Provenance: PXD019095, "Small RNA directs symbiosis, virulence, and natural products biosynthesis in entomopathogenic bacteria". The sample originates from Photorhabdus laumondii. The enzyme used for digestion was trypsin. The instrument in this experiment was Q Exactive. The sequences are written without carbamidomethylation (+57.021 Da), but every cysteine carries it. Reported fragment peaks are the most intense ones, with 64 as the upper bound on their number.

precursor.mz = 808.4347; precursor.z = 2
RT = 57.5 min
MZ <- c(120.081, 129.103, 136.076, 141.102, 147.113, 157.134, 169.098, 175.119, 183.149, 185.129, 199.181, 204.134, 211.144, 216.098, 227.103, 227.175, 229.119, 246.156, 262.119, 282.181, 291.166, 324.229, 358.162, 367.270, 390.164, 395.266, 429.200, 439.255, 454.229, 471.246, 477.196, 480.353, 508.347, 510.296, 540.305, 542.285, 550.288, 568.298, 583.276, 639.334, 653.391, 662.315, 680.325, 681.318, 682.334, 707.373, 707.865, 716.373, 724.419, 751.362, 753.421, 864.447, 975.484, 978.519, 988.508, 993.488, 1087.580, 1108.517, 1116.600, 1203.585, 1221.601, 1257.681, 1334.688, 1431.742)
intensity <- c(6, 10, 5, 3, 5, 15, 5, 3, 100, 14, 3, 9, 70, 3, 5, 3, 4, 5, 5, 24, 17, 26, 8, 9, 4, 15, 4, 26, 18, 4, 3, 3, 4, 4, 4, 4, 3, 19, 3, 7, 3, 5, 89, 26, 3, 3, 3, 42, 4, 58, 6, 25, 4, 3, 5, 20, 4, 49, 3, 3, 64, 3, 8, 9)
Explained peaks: 147.113 = y1; 204.134 = y2; 291.166 = y3; 454.229 = y4; 583.276 = y5; 680.325 = y6; 751.362 = y7; 864.447 = y8; 993.488 = y9; 1108.517 = y10; 1221.601 = y11; 1334.688 = y12; 1431.742 = y13; 716.373 = y13^2+; 185.129 = b2; 282.181 = b3; 395.266 = b4; 508.347 = b5; 129.103 = y1-H2O; 662.315 = y6-H2O; 975.484 = y9-H2O; 1203.585 = y11-H2O; 707.373 = y13-H2O^2+; 707.865 = y13-NH3^2+; 157.134 = a2; 367.270 = a4; 480.353 = a5; 141.102 = AP-CO internal; 169.098 = AP internal; 183.149 = PI-CO internal; 199.181 = IL-CO internal; 211.144 = PI internal; 227.103 = PE internal; 227.175 = IL internal; 229.119 = LD internal; 324.229 = PIL internal; 358.162 = LDE internal; 390.164 = PEY internal; 429.200 = DEIA internal; 439.255 = PILD internal; 471.246 = ILDE internal; 477.196 = PEYS internal; 568.298 = PILDE internal; 136.076 = immonium Y; 681.318 = y6 13C
Best candidate: IAPILDEIAPEYSGK
Match probability: 0.99
PTMs: none
Error: +2.7 ppm
Share of listed intensity explained: 92%
Bonds covered: 13 of 14
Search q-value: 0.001
From protein: Thioredoxin (trxA, A0A6L9JMT3)
Protein positions: 39-53
Species: Photorhabdus laumondii
Measured neutral mass: 1614.855 Da
Specificity: one end was not made by the enzyme